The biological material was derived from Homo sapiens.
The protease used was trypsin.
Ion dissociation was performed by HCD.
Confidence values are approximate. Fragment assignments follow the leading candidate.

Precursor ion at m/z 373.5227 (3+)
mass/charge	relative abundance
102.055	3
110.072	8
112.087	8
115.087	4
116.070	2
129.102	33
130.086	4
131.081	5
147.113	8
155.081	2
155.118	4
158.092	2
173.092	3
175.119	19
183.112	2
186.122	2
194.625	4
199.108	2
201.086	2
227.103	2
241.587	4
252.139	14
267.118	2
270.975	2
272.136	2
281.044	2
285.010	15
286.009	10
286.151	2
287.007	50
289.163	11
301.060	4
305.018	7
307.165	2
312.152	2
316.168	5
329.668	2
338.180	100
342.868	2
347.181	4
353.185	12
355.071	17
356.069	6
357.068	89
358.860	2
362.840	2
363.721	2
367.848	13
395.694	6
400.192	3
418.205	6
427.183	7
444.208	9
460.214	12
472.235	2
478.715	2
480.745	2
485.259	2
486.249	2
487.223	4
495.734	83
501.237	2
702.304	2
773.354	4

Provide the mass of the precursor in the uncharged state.
The value is 1117.546 Da, the product of (m/z − 1.00728) and 3.

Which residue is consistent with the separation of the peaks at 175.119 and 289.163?
The peaks are 114.044 apart, matching asparagine (N) with residue mass 114.043.

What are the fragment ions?
* 102.055 = immonium E
* 112.087 = immonium R-NH3
* 158.092 = y1-NH3
* 173.092 = AE-CO internal
* 175.119 = y1
* 183.112 = b2-NH3
* 201.086 = AE internal
* 272.136 = y2-NH3
* 286.151 = RE internal
* 289.163 = y2
* 312.152 = b3-NH3
* 329.668 = y5-NH3^2+
* 338.180 = y5^2+
* 367.848 = parent-NH3^3+
* 395.694 = y6^2+
* 400.192 = y3-H2O
* 418.205 = y3
* 427.183 = b4-NH3
* 444.208 = b4
* 460.214 = y7^2+
* 487.223 = y8-NH3^2+
* 495.734 = y8^2+
* 773.354 = y6-NH3

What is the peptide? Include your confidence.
{"KAEDTRENR": 0.99}